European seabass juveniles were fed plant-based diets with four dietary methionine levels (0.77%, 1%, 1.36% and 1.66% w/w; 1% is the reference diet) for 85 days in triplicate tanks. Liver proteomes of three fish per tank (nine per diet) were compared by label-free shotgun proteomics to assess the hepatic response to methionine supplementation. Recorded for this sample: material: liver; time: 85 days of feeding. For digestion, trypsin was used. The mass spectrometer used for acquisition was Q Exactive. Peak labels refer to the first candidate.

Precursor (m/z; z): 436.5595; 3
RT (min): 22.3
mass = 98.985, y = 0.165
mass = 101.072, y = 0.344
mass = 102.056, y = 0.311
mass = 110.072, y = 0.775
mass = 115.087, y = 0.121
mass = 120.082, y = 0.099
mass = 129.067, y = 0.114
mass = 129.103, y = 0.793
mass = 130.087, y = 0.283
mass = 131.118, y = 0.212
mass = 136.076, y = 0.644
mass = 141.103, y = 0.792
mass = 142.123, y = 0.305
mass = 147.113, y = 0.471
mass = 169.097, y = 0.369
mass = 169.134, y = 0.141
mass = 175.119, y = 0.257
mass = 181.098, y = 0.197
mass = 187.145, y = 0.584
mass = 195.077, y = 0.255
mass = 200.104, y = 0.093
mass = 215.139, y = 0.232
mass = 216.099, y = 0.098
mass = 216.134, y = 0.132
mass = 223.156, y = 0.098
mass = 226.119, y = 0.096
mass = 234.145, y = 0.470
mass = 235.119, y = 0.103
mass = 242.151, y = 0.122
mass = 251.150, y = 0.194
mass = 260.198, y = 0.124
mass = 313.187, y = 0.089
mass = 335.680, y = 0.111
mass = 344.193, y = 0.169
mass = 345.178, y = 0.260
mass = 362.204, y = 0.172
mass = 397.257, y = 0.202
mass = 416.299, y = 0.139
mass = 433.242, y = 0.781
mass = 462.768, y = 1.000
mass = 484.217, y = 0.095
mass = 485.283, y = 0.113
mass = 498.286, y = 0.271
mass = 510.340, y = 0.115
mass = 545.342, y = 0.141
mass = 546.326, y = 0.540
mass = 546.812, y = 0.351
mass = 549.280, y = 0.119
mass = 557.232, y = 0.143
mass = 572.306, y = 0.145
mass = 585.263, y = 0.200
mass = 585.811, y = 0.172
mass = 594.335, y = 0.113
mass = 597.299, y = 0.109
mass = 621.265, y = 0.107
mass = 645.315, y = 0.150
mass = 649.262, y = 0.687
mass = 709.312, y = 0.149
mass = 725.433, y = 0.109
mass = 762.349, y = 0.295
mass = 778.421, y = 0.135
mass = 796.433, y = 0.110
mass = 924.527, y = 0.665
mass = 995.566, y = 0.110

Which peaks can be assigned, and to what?
147.11 [y1 +K], 234.15 [y2 +S], 362.20 [y3 +Q], 433.24 [y4 +A], 546.33 [y5 +L], 649.26 [b5], 762.35 [b6 +I], 129.10 [y1-H2O], 130.09 [y1-NH3], 216.13 [y2-H2O], 344.19 [y3-H2O], 345.18 [y3-NH3], 572.31 [y10-NH3²⁺], 585.26 [b5-CH4SO], 621.27 [a5], 313.19 [internal-LAQ], 101.07 [imm Q], 102.06 [imm E]

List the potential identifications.
1. M[Oxidation]SREEILAQSK, confident, 99%

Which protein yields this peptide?
Myosin-9 (LOC127357124, A0A8C4IEE6), residues 1667 to 1677.

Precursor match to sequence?
The theoretical m/z is 436.5590, which gives an error of +1.2 ppm.

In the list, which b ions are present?
b5 and b6.

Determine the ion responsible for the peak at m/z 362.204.
m/z 362.204: y3, the last 3 residues (QSK), charge 1+.